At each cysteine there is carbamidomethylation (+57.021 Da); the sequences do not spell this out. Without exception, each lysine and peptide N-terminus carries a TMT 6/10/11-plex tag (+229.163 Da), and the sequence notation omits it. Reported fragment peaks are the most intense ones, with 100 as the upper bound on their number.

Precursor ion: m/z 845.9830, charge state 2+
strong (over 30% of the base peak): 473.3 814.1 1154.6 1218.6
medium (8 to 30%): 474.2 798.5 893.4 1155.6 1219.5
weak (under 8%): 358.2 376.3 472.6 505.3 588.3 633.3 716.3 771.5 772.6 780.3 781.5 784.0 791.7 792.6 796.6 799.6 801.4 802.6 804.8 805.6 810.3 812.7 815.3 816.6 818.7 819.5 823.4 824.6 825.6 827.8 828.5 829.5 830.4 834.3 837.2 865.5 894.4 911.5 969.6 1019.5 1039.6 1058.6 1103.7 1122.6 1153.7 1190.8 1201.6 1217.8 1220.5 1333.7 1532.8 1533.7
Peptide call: QFQM(+15.99)IPLDPK
Reliability: 99%
Mass error: -0.9 ppm
Explained intensity: 55%
Backbone bonds with an ion: 7 of 9
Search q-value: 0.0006
Fragment matches: y(1) = 376.3, y(2) = 473.3, y(2) iso1 = 474.2, y(3) = 588.3, b(3) = 633.3, b(4) = 780.3, y(5) = 798.5, y(5) iso1 = 799.6, b(5) = 893.4, b(5) iso1 = 894.4, y(6) = 911.5, b(7) = 1103.7, b(8) = 1218.6, b(8) iso1 = 1219.5, y(9) = 1333.7

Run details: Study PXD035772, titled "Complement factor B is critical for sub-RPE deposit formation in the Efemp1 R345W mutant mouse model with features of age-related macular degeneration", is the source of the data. Source species: Mus musculus. For digestion, trypsin was used. Fragmentation was carried out by CID, with Orbitrap Fusion Lumos as the instrument. Fragment m/z values are accurate only to about 0.5.